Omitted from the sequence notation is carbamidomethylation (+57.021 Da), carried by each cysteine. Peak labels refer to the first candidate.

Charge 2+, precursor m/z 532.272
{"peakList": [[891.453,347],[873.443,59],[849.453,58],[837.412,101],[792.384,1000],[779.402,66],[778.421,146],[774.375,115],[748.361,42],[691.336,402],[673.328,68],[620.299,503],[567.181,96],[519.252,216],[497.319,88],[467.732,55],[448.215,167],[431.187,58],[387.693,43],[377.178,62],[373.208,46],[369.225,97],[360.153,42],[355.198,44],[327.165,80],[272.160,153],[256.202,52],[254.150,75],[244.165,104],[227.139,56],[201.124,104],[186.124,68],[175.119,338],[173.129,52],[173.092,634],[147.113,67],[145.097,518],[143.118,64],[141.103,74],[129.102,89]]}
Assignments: 792.384 y(8), 173.092 b(2), 145.097 a(2), 620.299 y(6), 691.336 y(7), 891.453 y(9), 175.119 y(1), 519.252 y(5), 448.215 y(4), 272.160 b(3), 774.375 y(8)-H2O, 244.165 a(3), 201.124 internal VT, 254.150 b(3)-H2O, 673.328 y(7)-H2O, 377.178 y(3), 873.443 y(9)-H2O, 431.187 y(4)-NH3, 173.129 internal VT-CO, 373.208 b(4), 355.198 b(4)-H2O, 387.693 y(8)-H2O++, 360.153 y(3)-NH3
Call: TAVTATAASDR (confident)
Intensity explained: 80%; Protein's organism: Homo sapiens; Precursor neutral mass: 1062.529 Da

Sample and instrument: Species of origin: Homo sapiens. Sample conditions: clinical group: histologically normal; time: fetal; material: brain; extract: basic reversed-phase peptide fractionation; method: basic reversed-phase fractionation, LTQ Orbitrap Elite; fraction: 03. The peptide ions were fragmented by HCD.